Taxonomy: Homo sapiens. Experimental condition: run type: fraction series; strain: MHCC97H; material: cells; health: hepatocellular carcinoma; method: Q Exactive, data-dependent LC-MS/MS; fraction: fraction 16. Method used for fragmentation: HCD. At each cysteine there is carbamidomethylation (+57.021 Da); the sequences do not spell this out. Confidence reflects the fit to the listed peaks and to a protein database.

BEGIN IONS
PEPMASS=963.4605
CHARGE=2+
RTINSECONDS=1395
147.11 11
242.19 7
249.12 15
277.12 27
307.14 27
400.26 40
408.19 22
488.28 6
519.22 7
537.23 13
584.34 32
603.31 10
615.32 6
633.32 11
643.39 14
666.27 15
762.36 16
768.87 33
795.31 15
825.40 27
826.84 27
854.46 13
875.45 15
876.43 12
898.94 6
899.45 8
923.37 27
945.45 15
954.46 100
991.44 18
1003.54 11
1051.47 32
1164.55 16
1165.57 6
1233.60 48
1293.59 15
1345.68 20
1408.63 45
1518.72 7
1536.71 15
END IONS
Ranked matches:
* EFLKDEIKQEEETCK, probability 99%
Mods: only the fixed ones; Formula: C82H132N20O31S; Calculated monoisotopic mass: 1924.9088 Da; Mass error: -1.2 ppm; Backbone bonds with an ion: 14 of 14; Observed mass: 1924.906 Da
Explained peaks: 954.46 parent-H2O++ | 1408.63 y11 | 768.87 y12++ | 1051.47 y8 | 277.12 b2 | 825.40 y13++ | 923.37 y7 | 307.14 y2 | 408.19 y3 | 762.36 b6 | 1164.55 y9 | 1536.71 y12 | 875.45 b7 | 795.31 y6 | 666.27 y5 | 249.12 a2 | 1293.59 y10 | 537.23 y4 | 633.32 b5 | 147.11 y1 | 1003.54 b8 | 242.19 int(LK) | 519.22 y4-H2O | 1518.72 b12 | 615.32 b5-H2O | 898.94 y14++